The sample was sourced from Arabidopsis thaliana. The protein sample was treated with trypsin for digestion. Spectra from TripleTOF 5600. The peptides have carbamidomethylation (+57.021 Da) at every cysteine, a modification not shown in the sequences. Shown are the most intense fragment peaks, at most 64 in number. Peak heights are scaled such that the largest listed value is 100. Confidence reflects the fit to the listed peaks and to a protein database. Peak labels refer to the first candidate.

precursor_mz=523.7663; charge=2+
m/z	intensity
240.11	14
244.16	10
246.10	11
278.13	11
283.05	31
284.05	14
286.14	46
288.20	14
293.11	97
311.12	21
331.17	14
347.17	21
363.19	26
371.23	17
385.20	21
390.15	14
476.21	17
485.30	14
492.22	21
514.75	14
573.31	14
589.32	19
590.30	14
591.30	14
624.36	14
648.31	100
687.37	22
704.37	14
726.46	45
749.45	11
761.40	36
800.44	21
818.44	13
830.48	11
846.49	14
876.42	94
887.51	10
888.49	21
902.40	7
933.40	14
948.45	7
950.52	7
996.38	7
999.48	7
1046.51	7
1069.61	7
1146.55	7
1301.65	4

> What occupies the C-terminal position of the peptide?
R (arginine).

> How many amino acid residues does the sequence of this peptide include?
The peptide has 10 residues.

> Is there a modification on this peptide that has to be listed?
No reportable modification.

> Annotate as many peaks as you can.
363.19 y3 +GMR, 492.22 y4 +E, 591.30 y5 +V, 648.31 y6 +G, 761.40 y7 +L, 876.42 y8 +D, 286.14 b3 +GLD

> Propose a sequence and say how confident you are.
GLDLGVEGMR
Certainty: near certain
Competing matches: none in contention